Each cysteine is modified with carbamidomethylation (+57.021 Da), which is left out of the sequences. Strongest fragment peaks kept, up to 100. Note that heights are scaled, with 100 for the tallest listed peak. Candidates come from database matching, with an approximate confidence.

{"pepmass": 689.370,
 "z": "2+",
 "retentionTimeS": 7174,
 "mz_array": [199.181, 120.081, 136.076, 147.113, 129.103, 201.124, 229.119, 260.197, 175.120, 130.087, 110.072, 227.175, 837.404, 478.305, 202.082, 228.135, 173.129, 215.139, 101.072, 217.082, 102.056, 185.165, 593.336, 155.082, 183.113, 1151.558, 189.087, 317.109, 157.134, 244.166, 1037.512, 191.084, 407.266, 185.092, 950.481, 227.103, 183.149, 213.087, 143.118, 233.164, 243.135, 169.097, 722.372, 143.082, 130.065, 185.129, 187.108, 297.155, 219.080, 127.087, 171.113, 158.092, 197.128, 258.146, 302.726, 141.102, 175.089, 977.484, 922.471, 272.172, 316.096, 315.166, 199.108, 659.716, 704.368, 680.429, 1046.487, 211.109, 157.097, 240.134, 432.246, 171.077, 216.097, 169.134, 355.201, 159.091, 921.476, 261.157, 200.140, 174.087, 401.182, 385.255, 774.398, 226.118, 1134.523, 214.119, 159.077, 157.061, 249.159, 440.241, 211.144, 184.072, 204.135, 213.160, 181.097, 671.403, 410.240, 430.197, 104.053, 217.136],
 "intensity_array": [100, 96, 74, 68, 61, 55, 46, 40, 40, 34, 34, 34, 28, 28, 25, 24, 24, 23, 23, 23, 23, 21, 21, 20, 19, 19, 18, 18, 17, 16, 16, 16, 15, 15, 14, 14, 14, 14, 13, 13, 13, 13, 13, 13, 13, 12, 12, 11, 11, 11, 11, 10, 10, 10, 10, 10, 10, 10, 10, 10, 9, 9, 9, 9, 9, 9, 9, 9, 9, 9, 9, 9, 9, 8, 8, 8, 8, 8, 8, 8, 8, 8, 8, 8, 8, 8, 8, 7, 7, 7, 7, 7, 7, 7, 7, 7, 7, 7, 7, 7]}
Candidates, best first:
1. LLNSIDEN[Deamidated]AFLK | 0.99
Calculated mass: 1376.7187 Da | Explained intensity: 37% | Bonds covered: 10 of 11 | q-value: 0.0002 | From protein: CUB_2 domain-containing protein (hpo-6, Q95Y17) | Protein positions: 75-86 | Taxon: Caenorhabditis elegans | Precursor neutral mass: 1376.725 Da
Matched peaks:
102.056	imm E
120.081	imm F
129.103	y1-H2O
130.087	y1-NH3
147.113	y1
199.181	a2
227.175	b2
260.197	y2
297.155	internal-LNS-H2O
315.166	internal-LNS
407.266	y3
410.240	b4-H2O
478.305	y4
593.336	y5
704.368	y6-H2O
722.372	y6
837.404	y7
950.481	y8
1037.512	y9
1134.523	y10-NH3
1151.558	y10

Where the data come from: Species in the dataset: Caenorhabditis elegans and Homo sapiens. Protein digestion was performed with trypsin. The instrument in this experiment was Q Exactive HF; ions were fragmented by HCD.